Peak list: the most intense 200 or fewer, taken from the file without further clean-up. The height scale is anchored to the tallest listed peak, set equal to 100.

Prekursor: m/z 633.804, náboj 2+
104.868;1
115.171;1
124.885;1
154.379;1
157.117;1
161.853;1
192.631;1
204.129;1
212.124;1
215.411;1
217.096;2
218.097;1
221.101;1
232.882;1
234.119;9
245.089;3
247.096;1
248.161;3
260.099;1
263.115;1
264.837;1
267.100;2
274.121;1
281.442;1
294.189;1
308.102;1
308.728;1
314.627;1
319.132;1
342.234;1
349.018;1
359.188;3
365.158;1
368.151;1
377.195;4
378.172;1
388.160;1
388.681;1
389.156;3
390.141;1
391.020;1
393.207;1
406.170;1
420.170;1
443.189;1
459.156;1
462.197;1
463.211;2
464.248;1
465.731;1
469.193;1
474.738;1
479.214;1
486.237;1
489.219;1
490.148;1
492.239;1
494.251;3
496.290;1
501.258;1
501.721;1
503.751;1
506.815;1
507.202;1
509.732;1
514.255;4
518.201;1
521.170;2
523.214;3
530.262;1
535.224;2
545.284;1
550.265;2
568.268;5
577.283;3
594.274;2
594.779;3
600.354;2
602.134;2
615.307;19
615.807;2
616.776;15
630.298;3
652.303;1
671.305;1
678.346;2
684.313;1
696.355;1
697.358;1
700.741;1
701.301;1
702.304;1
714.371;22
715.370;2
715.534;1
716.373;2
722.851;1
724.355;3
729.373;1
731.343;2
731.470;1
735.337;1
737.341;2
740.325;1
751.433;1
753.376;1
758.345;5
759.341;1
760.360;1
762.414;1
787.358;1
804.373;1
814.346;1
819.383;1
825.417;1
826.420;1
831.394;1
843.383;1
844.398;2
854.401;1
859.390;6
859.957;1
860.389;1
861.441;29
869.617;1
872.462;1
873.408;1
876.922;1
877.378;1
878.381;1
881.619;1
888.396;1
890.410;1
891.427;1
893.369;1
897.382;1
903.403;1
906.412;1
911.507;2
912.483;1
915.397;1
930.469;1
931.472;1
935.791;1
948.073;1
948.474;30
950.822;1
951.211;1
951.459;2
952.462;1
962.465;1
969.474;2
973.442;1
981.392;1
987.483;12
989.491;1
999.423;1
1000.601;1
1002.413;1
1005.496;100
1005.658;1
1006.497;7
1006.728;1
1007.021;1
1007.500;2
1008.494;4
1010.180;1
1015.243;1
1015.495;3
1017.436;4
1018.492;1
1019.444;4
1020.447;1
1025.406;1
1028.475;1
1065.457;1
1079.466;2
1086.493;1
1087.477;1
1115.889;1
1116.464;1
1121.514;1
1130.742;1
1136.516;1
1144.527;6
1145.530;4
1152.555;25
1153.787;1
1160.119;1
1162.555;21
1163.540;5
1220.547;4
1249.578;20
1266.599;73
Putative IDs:
1. NFGSFVTHETK | 99%
PTMs: none | Calculated monoisotopic mass: 1265.6041 Da | Intensity explained: 64% | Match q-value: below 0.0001 | Neutral mass: 1265.593 Da
Ion assignments: 248.16 y2, 377.20 y3, 514.26 y4, 615.31 y5, 714.37 y6, 861.44 y7, 948.47 y8, 474.74 y8^2, 1005.50 y9, 1152.56 y10, 319.13 b3, 406.17 b4, 652.30 b6, 890.41 b8, 1019.44 b9, 359.19 y3-18, 696.36 y6-18, 844.40 y7-17, 930.47 y8-18, 465.73 y8-18^2, 987.48 y9-18, 494.25 y9-18^2, 568.27 y10-17^2, 245.09 b2-17, 388.16 b4-18, 535.22 b5-18, 735.34 b7-18, 1002.41 b9-17, 501.72 b9-17^2, 234.12 a2, 378.17 a4, 1266.60 p, 368.15 THE internal, 697.36 y6-18+i, 715.37 y6+i, 716.37 y6+2i, 931.47 y8-18+i, 1006.50 y9+i, 1007.50 y9+2i, 1020.45 b9+i

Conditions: Sample source (organism): Periconia digitata. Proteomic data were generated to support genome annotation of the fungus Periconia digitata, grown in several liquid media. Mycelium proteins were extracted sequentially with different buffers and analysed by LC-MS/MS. The sample: strain: Y3 (CNCM I-4278); material: mycelium. Protease used: trypsin. Instrument for these spectra: timsTOF Pro.